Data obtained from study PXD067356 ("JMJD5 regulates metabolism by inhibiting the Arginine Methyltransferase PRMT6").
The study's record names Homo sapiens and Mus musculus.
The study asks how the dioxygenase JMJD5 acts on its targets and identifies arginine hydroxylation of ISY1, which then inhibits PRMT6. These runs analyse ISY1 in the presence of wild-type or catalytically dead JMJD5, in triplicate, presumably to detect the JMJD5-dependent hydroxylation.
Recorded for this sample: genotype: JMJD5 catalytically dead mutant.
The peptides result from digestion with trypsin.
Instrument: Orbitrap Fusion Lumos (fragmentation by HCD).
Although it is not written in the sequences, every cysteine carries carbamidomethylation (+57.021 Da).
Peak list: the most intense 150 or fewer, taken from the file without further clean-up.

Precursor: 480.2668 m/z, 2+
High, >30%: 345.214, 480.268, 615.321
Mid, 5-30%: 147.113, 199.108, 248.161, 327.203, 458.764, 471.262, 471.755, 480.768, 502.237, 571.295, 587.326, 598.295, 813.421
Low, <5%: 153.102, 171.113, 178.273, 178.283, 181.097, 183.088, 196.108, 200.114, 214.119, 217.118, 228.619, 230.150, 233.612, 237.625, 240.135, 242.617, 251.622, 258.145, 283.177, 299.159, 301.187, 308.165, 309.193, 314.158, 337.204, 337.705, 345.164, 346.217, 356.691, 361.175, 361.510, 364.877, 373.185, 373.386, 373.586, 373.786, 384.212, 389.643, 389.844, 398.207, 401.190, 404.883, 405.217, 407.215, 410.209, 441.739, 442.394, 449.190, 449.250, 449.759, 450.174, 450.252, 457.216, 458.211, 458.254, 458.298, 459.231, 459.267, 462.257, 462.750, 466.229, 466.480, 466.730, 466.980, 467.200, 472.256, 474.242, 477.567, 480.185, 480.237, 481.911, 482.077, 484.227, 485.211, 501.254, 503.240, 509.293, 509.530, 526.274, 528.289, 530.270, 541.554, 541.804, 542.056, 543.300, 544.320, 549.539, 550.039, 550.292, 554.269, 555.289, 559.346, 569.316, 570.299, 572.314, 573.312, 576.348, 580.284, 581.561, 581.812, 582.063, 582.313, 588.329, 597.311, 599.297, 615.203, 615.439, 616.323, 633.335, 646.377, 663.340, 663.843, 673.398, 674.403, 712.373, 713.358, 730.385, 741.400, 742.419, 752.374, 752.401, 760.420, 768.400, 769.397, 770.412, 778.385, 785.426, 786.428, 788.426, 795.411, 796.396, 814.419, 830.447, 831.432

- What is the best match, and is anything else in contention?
  #1 [Carbamyl]-RNSTIPTK | 0.90

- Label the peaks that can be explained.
  147.113 -> y(1), 171.113 -> int. PT-CO, 181.097 -> int. PT-H2O, 199.108 -> int. PT, 200.114 -> b(1), 230.150 -> y(2)-H2O, 242.617 -> b(4)-H2O(2+), 248.161 -> y(2), 251.622 -> b(4)(2+), 299.159 -> b(5)-H2O(2+), 308.165 -> b(5)(2+), 314.158 -> b(2), 327.203 -> y(3)-H2O, 345.214 -> y(3), 346.217 -> y(3) isotope, 356.691 -> b(6)(2+), 398.207 -> b(7)-H2O(2+), 401.190 -> b(3), 407.215 -> b(7)(2+), 458.298 -> y(4), 471.262 -> precursor-H2O(2+), 471.755 -> precursor-NH3(2+), 472.256 -> precursor-NH3(2+) isotope, 474.242 -> a(4), 480.268 -> precursor(2+), 480.768 -> precursor(2+) isotope, 484.227 -> b(4)-H2O, 485.211 -> b(4)-NH3, 502.237 -> b(4), 503.240 -> b(4) isotope, 559.346 -> y(5), 587.326 -> a(5), 588.329 -> a(5) isotope, 597.311 -> b(5)-H2O, 598.295 -> b(5)-NH3, 599.297 -> b(5)-NH3 isotope, 615.321 -> b(5), 616.323 -> b(5) isotope, 646.377 -> y(6), 712.373 -> b(6), 760.420 -> y(7), 785.426 -> a(7), 786.428 -> a(7) isotope, 795.411 -> b(7)-H2O, 796.396 -> b(7)-NH3, 813.421 -> b(7), 814.419 -> b(7) isotope